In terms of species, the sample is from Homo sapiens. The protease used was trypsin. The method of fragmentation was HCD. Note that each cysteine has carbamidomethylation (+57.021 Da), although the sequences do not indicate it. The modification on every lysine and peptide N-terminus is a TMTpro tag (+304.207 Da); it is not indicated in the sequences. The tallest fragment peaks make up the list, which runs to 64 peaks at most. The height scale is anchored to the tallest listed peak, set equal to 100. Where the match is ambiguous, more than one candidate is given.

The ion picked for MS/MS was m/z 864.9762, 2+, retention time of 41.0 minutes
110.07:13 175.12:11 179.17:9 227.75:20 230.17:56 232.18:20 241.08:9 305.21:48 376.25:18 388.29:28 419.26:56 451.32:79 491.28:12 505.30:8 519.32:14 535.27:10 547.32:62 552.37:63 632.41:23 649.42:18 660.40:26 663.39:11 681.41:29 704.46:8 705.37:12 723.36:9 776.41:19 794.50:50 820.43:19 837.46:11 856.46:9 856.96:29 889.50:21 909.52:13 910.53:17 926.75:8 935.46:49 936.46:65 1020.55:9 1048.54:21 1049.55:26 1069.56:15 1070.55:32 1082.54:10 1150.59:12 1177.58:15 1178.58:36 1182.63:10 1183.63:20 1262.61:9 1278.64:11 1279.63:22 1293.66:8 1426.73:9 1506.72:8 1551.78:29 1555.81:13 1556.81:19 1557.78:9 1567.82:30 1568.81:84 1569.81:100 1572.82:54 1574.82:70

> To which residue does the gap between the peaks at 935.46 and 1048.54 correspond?
They sit 113.08 apart, and that matches leucine or isoleucine (L/I) (residue mass 113.08).

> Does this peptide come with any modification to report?
No, nothing to report.

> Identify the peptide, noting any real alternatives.
NQLCDLETK, probability 99%

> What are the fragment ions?
whole tag	305.21
b1	419.26
y1	451.32
a2	519.32
b2	547.32
y2	552.37
a3	632.41
b3	660.40
y3-H2O	663.39
y3	681.41
y4	794.50
b4	820.43
prec-NH3 2+	856.46
y5	909.52
b5	935.46
a6	1020.55
b6	1048.54
b6 M+1	1049.55
y6	1069.56
b7	1177.58
y7	1182.63
b8	1278.64
y8-NH3	1293.66

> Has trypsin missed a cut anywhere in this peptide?
Zero missed sites.

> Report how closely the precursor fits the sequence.
We calculate m/z 864.9759, so the error is +0.3 ppm.

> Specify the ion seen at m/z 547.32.
m/z 547.32 is due to b2, that is, the first 2 residues (NQ), charge 1+.

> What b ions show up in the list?
b1, b2, b3, b4, b5, b6, b7 and b8.